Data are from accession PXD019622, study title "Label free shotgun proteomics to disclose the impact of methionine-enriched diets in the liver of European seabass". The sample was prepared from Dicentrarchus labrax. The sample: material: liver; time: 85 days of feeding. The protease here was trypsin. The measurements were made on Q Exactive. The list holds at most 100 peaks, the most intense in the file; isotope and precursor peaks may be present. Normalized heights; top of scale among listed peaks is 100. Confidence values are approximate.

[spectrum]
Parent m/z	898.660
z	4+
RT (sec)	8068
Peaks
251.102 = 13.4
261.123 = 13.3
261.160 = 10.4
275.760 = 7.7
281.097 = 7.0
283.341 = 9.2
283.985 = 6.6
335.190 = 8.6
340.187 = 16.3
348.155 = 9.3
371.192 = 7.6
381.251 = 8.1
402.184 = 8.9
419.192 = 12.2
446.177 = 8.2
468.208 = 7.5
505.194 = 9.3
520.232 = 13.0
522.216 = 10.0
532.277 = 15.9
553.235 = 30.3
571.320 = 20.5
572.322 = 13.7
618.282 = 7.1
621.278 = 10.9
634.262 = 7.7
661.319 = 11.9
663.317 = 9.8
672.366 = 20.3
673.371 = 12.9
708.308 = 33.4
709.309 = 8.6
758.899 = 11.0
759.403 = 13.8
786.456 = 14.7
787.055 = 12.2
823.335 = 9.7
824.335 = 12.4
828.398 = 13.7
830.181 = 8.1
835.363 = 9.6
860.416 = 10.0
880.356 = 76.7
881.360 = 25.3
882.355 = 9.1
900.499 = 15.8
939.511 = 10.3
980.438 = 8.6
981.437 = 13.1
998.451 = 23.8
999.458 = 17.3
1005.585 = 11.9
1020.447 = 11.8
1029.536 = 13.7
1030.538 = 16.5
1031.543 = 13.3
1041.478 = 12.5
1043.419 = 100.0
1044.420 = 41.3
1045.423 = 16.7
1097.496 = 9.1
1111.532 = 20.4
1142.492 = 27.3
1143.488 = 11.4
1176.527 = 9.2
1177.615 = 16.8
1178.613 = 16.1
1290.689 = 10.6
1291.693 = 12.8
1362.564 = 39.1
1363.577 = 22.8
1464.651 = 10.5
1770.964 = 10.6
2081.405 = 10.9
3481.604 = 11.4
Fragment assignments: y4 = 520.232, y5 = 621.278, y6 = 708.308, y7 = 823.335, y8 = 880.356, y9 = 1043.419, y9^2 = 522.216, y10 = 1142.492, y12 = 1362.564, b11 = 998.451, b12 = 1111.532, b6-18 = 553.235, b11-18 = 980.438, b11-17 = 981.437, internal YS = 251.102, internal PY = 261.123, internal PYS = 348.155, internal IEQ = 371.192, internal PYSA = 419.192, internal PYSAI = 532.277, internal PYSAIE = 661.319, y6+i = 709.309, y8+i = 881.360, b11+i = 999.458, y9+i = 1044.420, y9+2i = 1045.423, y10+i = 1143.488, y12+i = 1363.577
Proposed peptides:
  EAGQNALADAGIPYSAIEQAC[Carbamidomethyl]VGYVYGDSTC[Carbamidomethyl]GQR - 90%
Molecular formula: C151H231N43O55S2; Calculated monoisotopic mass: 3590.6042 Da; Share of listed intensity explained: 54%; Cleavages seen: 10 of 33; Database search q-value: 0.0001; Source protein: Sterol carrier protein 2 (scp2a, A0A8P4K8Q8); Location: 36-69; Organism: Dicentrarchus labrax; Observed mass: 3590.611 Da